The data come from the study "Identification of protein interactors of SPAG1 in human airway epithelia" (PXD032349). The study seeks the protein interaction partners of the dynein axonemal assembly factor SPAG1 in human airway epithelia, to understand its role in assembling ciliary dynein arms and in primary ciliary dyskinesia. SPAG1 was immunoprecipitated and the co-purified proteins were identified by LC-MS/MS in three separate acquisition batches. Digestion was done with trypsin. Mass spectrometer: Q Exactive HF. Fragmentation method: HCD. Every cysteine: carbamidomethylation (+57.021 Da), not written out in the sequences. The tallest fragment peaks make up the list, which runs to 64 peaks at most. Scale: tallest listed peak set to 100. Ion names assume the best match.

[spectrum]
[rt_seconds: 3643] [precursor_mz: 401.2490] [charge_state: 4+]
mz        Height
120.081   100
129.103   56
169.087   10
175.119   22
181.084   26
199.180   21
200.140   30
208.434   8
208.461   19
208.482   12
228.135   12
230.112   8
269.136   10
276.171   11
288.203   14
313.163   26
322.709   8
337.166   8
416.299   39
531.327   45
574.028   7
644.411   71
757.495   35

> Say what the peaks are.
y1 +R 175.119, y2 +L 288.203, y3 +K 416.299, y4 +D 531.327, y5 +L 644.411, y5(2+) 322.709, y6 +L 757.495, b2 +FK 276.171, y3-NH3(2+) 200.140, int(LN) 228.135, int(TQ) 230.112, F immonium 120.081

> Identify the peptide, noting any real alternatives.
{"FKTQLNLLLDKLR": "99%"}

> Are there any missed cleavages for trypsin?
2 altogether: after K2 and K11.

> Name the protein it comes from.
Unconventional myosin-VI (MYO6, Q9UM54), residues 647 to 659.